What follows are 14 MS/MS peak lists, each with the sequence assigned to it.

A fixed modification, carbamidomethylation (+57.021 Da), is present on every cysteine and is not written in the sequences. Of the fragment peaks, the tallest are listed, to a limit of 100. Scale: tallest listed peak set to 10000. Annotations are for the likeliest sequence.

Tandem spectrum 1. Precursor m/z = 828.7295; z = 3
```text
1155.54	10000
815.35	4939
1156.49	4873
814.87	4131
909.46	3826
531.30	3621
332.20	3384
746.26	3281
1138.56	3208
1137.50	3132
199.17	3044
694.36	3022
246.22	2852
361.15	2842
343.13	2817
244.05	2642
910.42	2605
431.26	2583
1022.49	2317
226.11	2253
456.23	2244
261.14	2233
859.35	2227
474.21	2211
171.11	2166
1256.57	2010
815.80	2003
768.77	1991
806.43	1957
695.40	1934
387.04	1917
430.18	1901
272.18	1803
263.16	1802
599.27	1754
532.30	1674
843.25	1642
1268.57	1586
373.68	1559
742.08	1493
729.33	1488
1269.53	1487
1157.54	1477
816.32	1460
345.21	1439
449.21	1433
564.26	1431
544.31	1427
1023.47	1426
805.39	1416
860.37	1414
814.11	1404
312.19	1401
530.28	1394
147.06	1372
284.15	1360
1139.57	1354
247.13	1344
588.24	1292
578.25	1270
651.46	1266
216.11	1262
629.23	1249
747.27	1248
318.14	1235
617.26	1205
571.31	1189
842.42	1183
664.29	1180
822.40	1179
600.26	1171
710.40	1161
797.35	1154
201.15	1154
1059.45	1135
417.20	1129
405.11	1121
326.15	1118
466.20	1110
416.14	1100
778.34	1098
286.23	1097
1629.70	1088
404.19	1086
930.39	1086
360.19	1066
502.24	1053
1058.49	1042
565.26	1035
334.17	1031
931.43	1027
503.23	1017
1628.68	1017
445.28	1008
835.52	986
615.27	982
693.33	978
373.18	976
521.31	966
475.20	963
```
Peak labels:
- y1+ +K, 147.06
- y2+ +V, 246.22
- y3+ +D, 361.15
- y4+ +I, 474.21
- y5+ +G, 531.30
- y6+ +Y, 694.36
- y7+ +Q, 822.40
- y8+ +S, 909.46
- y9+ +L, 1022.49
- y10+ +D, 1137.50
- y11+ +M, 1268.57
- y14++ +QSA, 778.34
- b2+ +NE, 244.05
- b3+ +V, 343.13
- b5+ +QQ, 599.27
- b6+ +M[Oxidation], 746.26
- b7+ +L, 859.35
- b8+ +A, 930.39
- b9+ +Q, 1058.49
- y4-H2O+, 456.23
- y7-NH3+, 805.39
- a2+, 216.11
- y4+ isotope, 475.20
- y5+ isotope, 532.30
- b6+ isotope, 747.27
- b7+ isotope, 860.37
- y8+ isotope, 910.42
- y9+ isotope, 1023.47
- y11+ isotope, 1269.53
Sequence: NEVQQM[Oxidation]LAQSAMDLSQYGIDVK (0.99)
Calculated monoisotopic mass: 2483.1672 Da
Explained intensity: 33%
Protein: Trigger factor (tig, Q118P4)

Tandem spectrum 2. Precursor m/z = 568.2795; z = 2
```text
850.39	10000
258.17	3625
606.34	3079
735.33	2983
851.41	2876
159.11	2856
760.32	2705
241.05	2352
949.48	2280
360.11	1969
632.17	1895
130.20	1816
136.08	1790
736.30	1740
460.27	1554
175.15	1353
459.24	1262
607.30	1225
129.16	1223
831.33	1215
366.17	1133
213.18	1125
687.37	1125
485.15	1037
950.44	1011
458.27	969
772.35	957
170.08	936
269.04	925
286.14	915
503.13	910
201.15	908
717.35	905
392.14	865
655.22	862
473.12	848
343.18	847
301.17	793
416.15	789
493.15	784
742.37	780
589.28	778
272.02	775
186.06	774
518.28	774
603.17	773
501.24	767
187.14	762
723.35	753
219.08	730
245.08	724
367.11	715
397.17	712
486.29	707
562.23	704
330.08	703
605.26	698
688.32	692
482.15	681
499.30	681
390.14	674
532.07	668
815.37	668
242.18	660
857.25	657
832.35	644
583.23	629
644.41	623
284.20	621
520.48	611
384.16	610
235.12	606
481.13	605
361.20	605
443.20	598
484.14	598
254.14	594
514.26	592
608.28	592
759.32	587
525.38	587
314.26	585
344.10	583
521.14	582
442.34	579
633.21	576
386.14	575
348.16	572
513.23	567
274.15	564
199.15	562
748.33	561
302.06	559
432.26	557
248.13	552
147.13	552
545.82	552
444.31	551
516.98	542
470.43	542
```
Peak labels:
- y1+ +R, 175.15
- y4+ +GAG, 360.11
- y5+ +V, 459.24
- y6+ +F, 606.34
- y7+ +E, 735.33
- y8+ +D, 850.39
- y9+ +V, 949.48
- b2+ +WV, 286.14
- y4-NH3+, 343.18
- y6-NH3+, 589.28
- y7-H2O+, 717.35
- b7-H2O+, 815.37
- a2+, 258.17
- y4+ isotope, 361.20
- y6+ isotope, 607.30
- y7+ isotope, 736.30
- y8+ isotope, 851.41
- y9+ isotope, 950.44
Sequence: WVDEFVGAGR (0.99)
Calculated monoisotopic mass: 1134.5458 Da
Explained intensity: 36%
Protein: Glycosyl transferase, group 1 (Tery_0146, Q11A33)

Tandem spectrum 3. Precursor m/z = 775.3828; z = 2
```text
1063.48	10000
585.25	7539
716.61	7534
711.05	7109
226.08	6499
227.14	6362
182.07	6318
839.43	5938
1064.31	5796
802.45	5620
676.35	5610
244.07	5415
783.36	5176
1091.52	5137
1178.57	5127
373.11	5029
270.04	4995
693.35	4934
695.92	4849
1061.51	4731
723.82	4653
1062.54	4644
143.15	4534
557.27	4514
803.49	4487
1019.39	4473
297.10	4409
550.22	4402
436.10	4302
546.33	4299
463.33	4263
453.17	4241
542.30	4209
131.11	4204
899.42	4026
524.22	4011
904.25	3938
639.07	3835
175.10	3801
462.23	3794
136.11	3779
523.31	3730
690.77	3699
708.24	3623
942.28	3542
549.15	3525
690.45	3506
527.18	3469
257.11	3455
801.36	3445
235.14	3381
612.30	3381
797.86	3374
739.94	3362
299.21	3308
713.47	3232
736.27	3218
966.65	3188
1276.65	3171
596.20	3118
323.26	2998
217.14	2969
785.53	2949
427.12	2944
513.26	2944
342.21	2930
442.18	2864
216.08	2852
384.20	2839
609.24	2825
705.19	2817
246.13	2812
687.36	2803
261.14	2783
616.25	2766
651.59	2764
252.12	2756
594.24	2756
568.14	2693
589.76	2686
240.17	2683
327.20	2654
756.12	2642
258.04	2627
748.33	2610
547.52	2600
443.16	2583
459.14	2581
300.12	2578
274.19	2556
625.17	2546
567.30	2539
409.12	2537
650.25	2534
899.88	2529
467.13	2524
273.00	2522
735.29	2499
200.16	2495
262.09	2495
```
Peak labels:
- y3+ +PEK, 373.11
- y5+ +PD, 585.25
- y6+ +K, 713.47
- y11+, 1276.65
- y11++, 639.07
- b2+ +LC, 274.19
- y5-H2O+, 567.30
- y5-NH3+, 568.14
- a2+, 246.13
- a5+, 609.24
Sequence: LCSEFSIKPDPEK (0.90)
Calculated monoisotopic mass: 1548.7494 Da
Explained intensity: 10%
Protein: Extracellular solute-binding protein, family 5 (Tery_1920, Q113Z9)

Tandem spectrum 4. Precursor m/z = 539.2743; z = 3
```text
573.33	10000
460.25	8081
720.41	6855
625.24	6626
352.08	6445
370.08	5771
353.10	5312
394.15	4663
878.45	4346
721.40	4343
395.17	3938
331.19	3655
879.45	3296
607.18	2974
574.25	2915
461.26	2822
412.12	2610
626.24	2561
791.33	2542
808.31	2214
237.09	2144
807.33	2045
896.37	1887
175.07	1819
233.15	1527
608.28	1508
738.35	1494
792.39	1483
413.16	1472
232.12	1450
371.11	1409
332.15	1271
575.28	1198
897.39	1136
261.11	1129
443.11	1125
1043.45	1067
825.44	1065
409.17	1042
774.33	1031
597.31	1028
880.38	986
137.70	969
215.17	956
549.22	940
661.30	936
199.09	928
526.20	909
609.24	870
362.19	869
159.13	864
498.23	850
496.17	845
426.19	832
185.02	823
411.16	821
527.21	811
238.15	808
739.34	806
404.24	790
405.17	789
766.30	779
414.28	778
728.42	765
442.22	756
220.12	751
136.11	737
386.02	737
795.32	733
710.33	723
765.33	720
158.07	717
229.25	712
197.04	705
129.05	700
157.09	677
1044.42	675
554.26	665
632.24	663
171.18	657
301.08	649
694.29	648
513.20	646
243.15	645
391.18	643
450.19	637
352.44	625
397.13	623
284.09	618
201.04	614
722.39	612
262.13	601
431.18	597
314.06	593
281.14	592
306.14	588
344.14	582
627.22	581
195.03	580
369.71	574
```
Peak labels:
- y1+ +R, 175.07
- y2+ +G, 232.12
- y3+ +V, 331.19
- y4+ +E, 460.25
- y5+ +L, 573.33
- y6+ +F, 720.41
- y7+ +A, 791.33
- y8+ +S, 878.45
- b2+ +VH, 237.09
- b4+ +GD, 409.17
- b5+ +S, 496.17
- b6+ +E, 625.24
- b7+ +I, 738.35
- b7++, 370.08
- b8+ +S, 825.44
- b9+ +A, 896.37
- b10+ +F, 1043.45
- y1-H2O+, 157.09
- y1-NH3+, 158.07
- y4-H2O+, 442.22
- b4-H2O+, 391.18
- b6-H2O+, 607.18
- b8-H2O+, 807.33
- y4+ isotope, 461.26
- y5+ isotope, 574.25
- b6-H2O+ isotope, 608.28
- b6+ isotope, 626.24
- b7+ isotope, 739.34
- y7+ isotope, 792.39
- b9+ isotope, 897.39
- b10+ isotope, 1044.42
Sequence: VHGDSEISAFLEVGR (0.99)
Calculated monoisotopic mass: 1614.8002 Da
Explained intensity: 50%
Protein: Methyltransferase type 11 (Tery_1479, Q115Q6)

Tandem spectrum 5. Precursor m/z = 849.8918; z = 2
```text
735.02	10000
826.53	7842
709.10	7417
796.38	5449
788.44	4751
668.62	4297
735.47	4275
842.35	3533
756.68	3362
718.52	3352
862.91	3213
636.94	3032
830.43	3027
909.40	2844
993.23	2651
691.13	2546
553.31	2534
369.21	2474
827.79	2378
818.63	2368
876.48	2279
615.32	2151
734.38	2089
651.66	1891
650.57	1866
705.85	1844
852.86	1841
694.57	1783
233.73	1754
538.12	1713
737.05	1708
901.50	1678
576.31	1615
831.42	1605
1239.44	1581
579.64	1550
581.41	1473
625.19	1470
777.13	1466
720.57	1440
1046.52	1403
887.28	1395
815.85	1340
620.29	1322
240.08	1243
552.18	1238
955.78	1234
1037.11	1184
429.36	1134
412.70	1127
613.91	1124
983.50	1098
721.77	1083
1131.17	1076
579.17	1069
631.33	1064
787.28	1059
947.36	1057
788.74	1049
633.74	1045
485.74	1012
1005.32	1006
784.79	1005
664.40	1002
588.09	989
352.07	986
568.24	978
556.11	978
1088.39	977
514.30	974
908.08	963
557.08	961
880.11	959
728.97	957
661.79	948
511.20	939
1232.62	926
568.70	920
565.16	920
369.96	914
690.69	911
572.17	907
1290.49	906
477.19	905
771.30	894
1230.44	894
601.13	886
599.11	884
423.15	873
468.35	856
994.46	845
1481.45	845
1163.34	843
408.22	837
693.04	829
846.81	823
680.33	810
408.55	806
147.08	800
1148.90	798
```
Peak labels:
- y1+ +K, 147.08
- y4+ +SSS, 408.22
- y5+ +C, 568.24
- y7+ +GY, 788.44
- y8+ +L, 901.50
- y7-NH3+, 771.30
- b2-NH3+, 240.08
- b3-NH3+, 369.21
- b5-H2O+, 552.18
- b5-NH3+, 553.31
Sequence: QQEAINNLGYCSSSK (0.90)
Calculated monoisotopic mass: 1697.7679 Da
Explained intensity: 10%
Protein: Amine oxidase (Tery_1366, Q115Z6)

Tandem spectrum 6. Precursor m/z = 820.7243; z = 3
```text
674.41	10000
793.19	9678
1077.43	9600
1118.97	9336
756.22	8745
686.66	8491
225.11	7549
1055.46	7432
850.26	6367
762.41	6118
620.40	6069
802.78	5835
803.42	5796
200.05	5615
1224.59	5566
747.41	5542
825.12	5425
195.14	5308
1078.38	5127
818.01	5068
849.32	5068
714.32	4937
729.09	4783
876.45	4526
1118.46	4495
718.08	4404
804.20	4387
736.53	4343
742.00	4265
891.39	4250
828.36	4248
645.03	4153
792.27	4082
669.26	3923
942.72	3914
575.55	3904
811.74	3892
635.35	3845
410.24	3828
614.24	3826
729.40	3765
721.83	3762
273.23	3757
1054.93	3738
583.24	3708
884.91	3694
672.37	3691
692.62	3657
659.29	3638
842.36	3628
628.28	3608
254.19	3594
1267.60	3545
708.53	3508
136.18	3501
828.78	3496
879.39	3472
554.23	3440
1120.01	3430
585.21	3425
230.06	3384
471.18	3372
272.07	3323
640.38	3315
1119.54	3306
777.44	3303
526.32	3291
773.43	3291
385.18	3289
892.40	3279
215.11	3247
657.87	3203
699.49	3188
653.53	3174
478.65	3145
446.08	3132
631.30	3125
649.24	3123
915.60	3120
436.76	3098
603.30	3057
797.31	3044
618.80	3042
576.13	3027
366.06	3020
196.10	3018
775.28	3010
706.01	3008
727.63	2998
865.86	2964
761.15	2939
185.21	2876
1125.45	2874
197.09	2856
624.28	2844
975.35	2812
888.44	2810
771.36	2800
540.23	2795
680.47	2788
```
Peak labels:
- y5+, 649.24
- y6+ +L, 762.41
- y7+ +E, 891.39
- y9+ +SV, 1077.43
- y10+ +F, 1224.59
- y14++, 792.27
- y20++, 1118.46
- b2+ +SH, 225.11
- b11++, 583.24
- b12++ +A, 618.80
- b13++ +F, 692.62
- b16++ +SVE, 850.26
- y9+ isotope, 1078.38
Sequence: SHQALRPSCGAAFSVELESEER (0.90)
Calculated monoisotopic mass: 2459.1499 Da
Explained intensity: 16%
Protein: AMP-dependent synthetase and ligase (Tery_2109, Q113H9)

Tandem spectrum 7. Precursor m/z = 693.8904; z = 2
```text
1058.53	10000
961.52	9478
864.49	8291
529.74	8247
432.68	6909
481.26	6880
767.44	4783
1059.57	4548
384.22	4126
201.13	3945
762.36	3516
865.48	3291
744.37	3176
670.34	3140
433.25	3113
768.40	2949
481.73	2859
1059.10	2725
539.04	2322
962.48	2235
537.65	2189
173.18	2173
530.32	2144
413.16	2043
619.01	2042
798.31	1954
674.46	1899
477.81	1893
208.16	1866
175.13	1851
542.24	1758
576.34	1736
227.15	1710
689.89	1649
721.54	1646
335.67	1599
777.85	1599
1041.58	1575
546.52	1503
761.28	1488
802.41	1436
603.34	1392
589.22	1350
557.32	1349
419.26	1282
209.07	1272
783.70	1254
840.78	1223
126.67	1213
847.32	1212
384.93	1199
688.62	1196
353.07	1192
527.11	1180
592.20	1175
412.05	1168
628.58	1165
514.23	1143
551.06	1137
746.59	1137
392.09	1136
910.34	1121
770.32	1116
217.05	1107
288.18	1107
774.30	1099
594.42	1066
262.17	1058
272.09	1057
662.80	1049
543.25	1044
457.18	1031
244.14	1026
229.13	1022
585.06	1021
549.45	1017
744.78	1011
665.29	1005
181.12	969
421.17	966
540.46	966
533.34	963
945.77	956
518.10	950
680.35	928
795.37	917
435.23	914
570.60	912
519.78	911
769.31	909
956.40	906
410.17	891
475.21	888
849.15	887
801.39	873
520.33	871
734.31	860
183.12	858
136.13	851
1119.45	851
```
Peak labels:
- y1+ +R, 175.13
- y2+ +P, 272.09
- y6+, 670.34
- y6++, 335.67
- y7+ +P, 767.44
- y7++, 384.22
- y8+ +P, 864.49
- y8++, 432.68
- y9+ +P, 961.52
- y9++, 481.26
- y10+ +P, 1058.53
- y10++, 529.74
- b2+ +TV, 201.13
- y10-NH3+, 1041.58
- b2-H2O+, 183.12
- b6-NH3+, 603.34
- a2+, 173.18
- y7+ isotope, 768.40
- y8+ isotope, 865.48
- y9+ isotope, 962.48
Sequence: TVQPPPPPSITPR (0.99)
Calculated monoisotopic mass: 1385.7667 Da
Explained intensity: 43%
Protein: Co-chaperone DjlA N-terminal domain-containing protein (Tery_1040, Q117B2)

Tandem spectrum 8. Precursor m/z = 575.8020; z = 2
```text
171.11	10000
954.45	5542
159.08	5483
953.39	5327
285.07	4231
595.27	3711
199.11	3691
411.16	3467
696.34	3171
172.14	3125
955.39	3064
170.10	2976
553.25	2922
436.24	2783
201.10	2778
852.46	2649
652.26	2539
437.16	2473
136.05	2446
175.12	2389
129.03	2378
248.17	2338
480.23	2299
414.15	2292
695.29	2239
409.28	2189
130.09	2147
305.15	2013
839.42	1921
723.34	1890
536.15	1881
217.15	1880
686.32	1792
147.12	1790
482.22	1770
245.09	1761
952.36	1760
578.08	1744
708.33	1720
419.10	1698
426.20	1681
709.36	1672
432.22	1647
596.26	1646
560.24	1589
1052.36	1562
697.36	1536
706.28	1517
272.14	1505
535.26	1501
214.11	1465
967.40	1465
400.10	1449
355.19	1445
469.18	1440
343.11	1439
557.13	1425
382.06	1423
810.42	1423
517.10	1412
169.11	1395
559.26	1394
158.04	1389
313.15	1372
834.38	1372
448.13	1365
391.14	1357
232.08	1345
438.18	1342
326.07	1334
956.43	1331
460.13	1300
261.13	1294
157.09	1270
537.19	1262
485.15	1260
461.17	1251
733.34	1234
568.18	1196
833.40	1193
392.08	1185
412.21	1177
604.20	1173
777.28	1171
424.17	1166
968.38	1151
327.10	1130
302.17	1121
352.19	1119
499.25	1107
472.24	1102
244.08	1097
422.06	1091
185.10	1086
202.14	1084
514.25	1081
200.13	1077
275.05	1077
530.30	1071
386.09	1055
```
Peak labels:
- y1+ +K, 147.12
- y3+ +SA, 305.15
- y4+ +M, 436.24
- y5+ +V, 535.26
- y6+ +C, 695.29
- y9+ +GSL, 952.36
- b2+ +VV, 199.11
- b4+ +GS, 343.11
- y1-H2O+, 129.03
- a2+, 171.11
Sequence: VVGSLCVMSAK (0.99)
Calculated monoisotopic mass: 1149.5886 Da
Explained intensity: 15%
Protein: Flavin reductase-like, FMN-binding (Tery_0770, Q117X8)

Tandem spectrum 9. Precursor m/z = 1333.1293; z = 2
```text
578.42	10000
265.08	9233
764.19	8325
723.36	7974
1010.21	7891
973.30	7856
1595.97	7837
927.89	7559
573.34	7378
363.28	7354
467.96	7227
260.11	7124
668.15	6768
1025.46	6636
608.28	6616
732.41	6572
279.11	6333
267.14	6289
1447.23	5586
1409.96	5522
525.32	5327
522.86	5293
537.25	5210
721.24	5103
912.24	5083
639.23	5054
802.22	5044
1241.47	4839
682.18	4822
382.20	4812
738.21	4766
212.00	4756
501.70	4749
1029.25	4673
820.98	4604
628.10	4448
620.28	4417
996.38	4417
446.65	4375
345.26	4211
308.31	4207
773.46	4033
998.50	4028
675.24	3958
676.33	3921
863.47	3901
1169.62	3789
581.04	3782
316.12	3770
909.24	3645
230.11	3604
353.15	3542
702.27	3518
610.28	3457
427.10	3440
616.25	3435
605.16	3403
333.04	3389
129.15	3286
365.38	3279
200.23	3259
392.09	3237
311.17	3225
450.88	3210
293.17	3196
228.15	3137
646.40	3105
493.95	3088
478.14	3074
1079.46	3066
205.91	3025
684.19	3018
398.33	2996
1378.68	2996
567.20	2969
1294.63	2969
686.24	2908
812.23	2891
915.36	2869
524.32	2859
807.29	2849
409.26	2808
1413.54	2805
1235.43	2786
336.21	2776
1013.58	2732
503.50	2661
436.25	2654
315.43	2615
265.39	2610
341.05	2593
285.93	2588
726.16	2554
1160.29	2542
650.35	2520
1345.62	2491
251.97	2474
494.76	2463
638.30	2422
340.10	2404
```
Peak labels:
- y2+ +LK, 260.11
- y5+ +FSN, 608.28
- y6+ +D, 723.36
- y8+ +QF, 998.50
- y11+ +SME, 1345.62
- b2+ +EY, 293.17
- b8+, 973.30
- a2+, 265.08
Sequence: EYINPIENAIYSMEQFDFSNLK (0.90)
Calculated monoisotopic mass: 2664.2418 Da
Explained intensity: 11%
Protein: Dynamin N-terminal domain-containing protein (Tery_4018, Q10XI8)

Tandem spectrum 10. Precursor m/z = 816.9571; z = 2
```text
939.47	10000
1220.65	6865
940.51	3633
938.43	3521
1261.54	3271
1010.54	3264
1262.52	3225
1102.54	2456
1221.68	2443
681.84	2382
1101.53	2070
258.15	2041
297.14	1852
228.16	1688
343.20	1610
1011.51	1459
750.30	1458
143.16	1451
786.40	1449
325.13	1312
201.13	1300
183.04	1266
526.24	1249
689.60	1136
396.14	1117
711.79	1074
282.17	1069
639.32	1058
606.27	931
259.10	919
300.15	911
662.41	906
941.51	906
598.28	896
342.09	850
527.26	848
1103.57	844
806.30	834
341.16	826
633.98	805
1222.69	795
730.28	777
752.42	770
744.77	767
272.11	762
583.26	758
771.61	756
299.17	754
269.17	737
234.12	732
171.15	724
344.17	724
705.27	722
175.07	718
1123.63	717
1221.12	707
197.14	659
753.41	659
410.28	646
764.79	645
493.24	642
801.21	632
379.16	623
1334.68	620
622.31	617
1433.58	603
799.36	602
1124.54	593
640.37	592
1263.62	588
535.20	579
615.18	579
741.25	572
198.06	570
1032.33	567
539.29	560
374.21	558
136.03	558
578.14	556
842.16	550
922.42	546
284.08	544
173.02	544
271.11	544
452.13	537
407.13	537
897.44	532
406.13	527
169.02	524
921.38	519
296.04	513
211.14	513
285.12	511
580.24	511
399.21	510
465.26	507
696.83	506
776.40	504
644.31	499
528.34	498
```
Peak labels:
- y1+ +R, 175.07
- y5+, 615.18
- y8+ +PIN, 939.47
- y9+ +A, 1010.54
- y10+ +L, 1123.63
- y11+ +P, 1220.65
- y12+ +N, 1334.68
- b3+ +GAV, 228.16
- b4+ +A, 299.17
- y5-NH3+, 598.28
- y8-NH3+, 922.42
- b5-NH3+, 396.14
- b6-NH3+, 493.24
- b7-NH3+, 606.27
- y8+ isotope, 940.51
- y9+ isotope, 1011.51
- y10+ isotope, 1124.54
Sequence: GAVANPLAPINPETLR (0.99)
Calculated monoisotopic mass: 1631.8995 Da
Explained intensity: 31%
Protein: DUF3352 domain-containing protein (Tery_0595, Q118N5)

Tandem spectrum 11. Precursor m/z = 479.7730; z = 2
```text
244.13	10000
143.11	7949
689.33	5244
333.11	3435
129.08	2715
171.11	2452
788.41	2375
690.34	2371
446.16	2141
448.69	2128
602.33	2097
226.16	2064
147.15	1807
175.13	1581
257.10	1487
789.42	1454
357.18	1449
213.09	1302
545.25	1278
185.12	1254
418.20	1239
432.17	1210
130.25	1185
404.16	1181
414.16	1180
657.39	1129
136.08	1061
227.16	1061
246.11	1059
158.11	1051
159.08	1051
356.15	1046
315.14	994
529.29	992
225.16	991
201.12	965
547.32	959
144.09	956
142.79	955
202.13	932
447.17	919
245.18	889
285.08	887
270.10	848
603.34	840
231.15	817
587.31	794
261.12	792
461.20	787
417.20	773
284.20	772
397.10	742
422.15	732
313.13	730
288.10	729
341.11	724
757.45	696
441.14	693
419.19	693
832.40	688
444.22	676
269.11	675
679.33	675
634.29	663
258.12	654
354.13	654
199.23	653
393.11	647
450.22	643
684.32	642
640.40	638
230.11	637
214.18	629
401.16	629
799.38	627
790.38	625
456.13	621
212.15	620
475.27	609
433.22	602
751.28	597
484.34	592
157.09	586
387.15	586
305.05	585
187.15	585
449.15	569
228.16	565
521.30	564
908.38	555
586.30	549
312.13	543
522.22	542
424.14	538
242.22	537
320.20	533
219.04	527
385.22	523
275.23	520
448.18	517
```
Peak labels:
- y1+ +K, 147.15
- y2+ +P, 244.13
- y5+ +GMI, 545.25
- y6+ +G, 602.33
- y7+ +S, 689.33
- y8+ +V, 788.41
- b2+ +GI, 171.11
- b3+ +V, 270.10
- b5+ +SG, 414.16
- y1-H2O+, 129.08
- y2-H2O+, 226.16
- a2+, 143.11
- a3+, 242.22
- y3+ or b4+, 357.18
- y6+ isotope, 603.34
- y7+ isotope, 690.34
- y8+ isotope, 789.42
Sequence: GIVSGGMIPK (0.99)
Calculated monoisotopic mass: 957.5317 Da
Explained intensity: 40%
Protein: Acetylglutamate kinase (argB, Q116Q9)

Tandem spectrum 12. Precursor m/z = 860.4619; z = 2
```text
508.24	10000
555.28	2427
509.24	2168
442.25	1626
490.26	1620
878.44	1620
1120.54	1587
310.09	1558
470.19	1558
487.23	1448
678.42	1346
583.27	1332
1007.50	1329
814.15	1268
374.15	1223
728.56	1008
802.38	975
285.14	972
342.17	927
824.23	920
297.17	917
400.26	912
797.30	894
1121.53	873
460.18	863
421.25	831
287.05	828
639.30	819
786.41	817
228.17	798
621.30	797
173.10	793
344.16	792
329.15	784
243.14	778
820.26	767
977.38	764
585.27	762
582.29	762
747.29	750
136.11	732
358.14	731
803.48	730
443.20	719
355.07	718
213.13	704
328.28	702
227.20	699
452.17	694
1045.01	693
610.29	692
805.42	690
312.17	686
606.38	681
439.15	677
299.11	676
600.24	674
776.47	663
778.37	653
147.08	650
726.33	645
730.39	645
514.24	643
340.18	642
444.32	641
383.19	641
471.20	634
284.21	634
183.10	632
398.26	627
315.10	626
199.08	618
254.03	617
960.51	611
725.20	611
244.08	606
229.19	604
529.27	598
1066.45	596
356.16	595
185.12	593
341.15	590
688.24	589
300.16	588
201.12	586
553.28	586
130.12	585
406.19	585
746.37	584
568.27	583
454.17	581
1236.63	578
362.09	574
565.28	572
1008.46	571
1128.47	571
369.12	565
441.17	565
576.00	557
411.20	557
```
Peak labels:
- y1+ +K, 147.08
- y2+ +Y, 310.09
- y3+ +T, 411.20
- y4+ +P, 508.24
- y5+ +I, 621.30
- y6+ +G, 678.42
- y8+ +TV, 878.44
- y9+ +E, 1007.50
- y10+ +I, 1120.54
- b2+ +LS, 201.12
- b5+ +DGN, 487.23
- b6+ +I, 600.24
- y1-NH3+, 130.12
- y4-H2O+, 490.26
- b2-H2O+, 183.10
- b4-H2O+, 355.07
- b5-NH3+, 470.19
- b6-H2O+, 582.29
- b6-NH3+, 583.27
- b8-H2O+, 824.23
- a2+, 173.10
- immonium Y, 136.11
- b5-NH3+ isotope, 471.20
- y4+ isotope, 509.24
- y9+ isotope, 1008.46
- y10+ isotope, 1121.53
Sequence: LSDGNIIETVGIPTYK (0.99)
Calculated monoisotopic mass: 1718.9091 Da
Explained intensity: 40%
Protein: Probable dual-specificity RNA methyltransferase RlmN (rlmN, Q110I1)

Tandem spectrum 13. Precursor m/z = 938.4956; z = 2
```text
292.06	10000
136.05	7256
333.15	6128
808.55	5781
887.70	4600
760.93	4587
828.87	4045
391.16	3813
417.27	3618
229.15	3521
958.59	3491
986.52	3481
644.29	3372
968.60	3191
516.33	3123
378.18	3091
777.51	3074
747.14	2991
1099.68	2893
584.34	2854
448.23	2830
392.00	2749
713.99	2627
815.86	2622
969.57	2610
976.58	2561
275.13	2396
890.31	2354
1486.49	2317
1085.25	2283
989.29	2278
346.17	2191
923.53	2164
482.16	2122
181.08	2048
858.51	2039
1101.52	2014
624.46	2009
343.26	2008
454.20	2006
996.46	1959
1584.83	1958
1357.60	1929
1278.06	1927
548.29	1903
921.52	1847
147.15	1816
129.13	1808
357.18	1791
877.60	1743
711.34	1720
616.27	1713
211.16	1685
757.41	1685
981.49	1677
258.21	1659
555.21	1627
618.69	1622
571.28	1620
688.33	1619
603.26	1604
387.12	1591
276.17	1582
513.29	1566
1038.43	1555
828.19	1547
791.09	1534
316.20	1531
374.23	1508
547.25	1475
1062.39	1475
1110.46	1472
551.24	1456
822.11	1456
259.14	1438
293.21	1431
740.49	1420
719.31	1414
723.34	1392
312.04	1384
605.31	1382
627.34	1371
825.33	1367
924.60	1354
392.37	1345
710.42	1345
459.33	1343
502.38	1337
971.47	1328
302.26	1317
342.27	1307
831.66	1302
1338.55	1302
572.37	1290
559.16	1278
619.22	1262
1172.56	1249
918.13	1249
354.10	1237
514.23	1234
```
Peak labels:
- y1+ +K, 147.15
- y3+ +AQ, 346.17
- y4+ +A, 417.27
- y5+ +V, 516.33
- y6+ +Q, 644.29
- y7+ +L, 757.41
- y8+ +T, 858.51
- y9+ +Q, 986.52
- y10+ +I, 1099.68
- y14+, 1584.83
- b2+ +YQ, 292.06
- b3+ +V, 391.16
- b6+ +EEQ, 777.51
- b7+ +I, 890.31
- y1-H2O+, 129.13
- y6-NH3+, 627.34
- b3-NH3+, 374.23
- b9-H2O+, 1101.52
- y2+ or b2-NH3+, 275.13
Sequence: YQVEEQIQTLQVAAQK (0.99)
Calculated monoisotopic mass: 1874.9738 Da
Explained intensity: 25%
Protein: GUN4-like (Tery_0174, Q11A08)

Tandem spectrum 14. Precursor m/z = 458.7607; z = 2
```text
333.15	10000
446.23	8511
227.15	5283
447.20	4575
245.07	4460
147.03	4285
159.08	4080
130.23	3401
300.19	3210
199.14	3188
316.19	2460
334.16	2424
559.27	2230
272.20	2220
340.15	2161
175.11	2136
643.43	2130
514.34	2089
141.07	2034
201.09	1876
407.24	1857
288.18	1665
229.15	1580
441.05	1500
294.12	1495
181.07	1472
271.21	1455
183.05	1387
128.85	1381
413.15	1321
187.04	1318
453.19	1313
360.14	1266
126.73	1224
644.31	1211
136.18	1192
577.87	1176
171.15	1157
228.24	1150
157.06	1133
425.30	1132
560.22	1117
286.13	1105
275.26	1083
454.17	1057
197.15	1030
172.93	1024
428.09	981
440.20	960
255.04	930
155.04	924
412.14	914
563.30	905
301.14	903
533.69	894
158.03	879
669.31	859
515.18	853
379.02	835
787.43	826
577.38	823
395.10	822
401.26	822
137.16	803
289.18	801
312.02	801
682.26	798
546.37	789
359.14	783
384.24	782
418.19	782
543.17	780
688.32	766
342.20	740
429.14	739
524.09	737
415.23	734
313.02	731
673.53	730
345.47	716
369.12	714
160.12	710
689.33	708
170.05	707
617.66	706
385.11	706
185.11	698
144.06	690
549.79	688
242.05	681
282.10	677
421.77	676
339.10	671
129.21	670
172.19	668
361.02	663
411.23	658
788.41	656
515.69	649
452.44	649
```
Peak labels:
- y1+ +K, 147.03
- y2+ +W, 333.15
- y3+ +L, 446.23
- y4+ +I, 559.27
- y6+ +DL, 787.43
- b2+ +ED, 245.07
- b3-H2O+, 340.15
- b4-H2O+, 453.19
- immonium W, 159.08
Sequence: EDLILWK (0.99)
Calculated monoisotopic mass: 915.5066 Da
Explained intensity: 26%
Protein: S-layer region-like (Tery_0372, Q119I3)

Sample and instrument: The sample originates from Trichodesmium erythraeum IMS101. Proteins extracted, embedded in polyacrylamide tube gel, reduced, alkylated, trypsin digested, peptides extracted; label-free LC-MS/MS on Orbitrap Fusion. Conditions of this sample: strain: IMS101. Digested with trypsin. Spectra were acquired on Orbitrap Fusion. Fragment m/z values are accurate only to about 0.5.